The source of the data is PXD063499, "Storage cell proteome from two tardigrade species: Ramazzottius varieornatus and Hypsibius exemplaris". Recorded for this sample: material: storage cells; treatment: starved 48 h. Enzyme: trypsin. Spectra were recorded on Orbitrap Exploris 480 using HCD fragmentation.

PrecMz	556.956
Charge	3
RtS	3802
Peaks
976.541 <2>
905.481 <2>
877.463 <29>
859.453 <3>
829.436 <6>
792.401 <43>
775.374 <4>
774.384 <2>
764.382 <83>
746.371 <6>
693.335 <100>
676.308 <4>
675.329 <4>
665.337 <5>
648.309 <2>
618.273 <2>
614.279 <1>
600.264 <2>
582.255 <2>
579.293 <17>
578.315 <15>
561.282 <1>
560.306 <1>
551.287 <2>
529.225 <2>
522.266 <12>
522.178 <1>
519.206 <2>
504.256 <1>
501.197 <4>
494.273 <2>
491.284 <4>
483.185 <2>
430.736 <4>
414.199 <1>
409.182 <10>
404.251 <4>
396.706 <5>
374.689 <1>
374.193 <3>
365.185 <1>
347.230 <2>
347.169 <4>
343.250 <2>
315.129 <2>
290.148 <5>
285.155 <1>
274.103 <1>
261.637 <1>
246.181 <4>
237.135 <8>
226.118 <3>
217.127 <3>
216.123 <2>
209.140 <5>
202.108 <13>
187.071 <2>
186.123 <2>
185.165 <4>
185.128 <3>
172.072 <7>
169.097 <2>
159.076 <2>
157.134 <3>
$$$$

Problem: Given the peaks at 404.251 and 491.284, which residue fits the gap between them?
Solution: The gap comes to 87.033. The residue that fits is serine (S), residue mass 87.032.

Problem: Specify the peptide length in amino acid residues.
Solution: The peptide has 17 residues.

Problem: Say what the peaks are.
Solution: {"157.134": "int. IA-CO", "159.076": "int. GT", "172.072": "int. GN", "185.128": "int. IA", "187.071": "int. AD", "209.140": "a2", "237.135": "b2", "246.181": "y2", "261.637": "b5^2", "274.103": "int. ADS", "285.155": "int. LGN", "290.148": "b6^2", "347.169": "b7^2", "347.230": "y3", "396.706": "b8^2", "404.251": "y4", "409.182": "b4", "491.284": "y5", "494.273": "a5", "504.256": "b5-H2O", "522.266": "b5", "551.287": "parent-NH3^3", "560.306": "y6-H2O", "561.282": "b6-H2O", "578.315": "y6", "579.293": "b6", "665.337": "a7", "675.329": "b7-H2O", "676.308": "b7-NH3", "693.335": "b7", "746.371": "y8-H2O", "764.382": "y8", "774.384": "b8-H2O", "775.374": "b8-NH3", "792.401": "b8", "859.453": "y9-H2O", "877.463": "y9", "905.481": "b9", "976.541": "y10"}

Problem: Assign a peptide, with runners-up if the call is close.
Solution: HVGDLGNVIADSSGTVK, 98%

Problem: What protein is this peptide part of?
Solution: Superoxide dismutase [Cu-Zn] (RvY_00651-1, A0A1D1UKR0, Ramazzottius varieornatus), residues 80 to 96.

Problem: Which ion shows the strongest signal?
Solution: It is b7 at m/z 693.335: the first 7 residues (HVGDLGN), charge 1+.

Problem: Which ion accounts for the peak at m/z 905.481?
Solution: The identity of the m/z 905.481 peak is b9: the first 9 residues (HVGDLGNVI), charge 1+.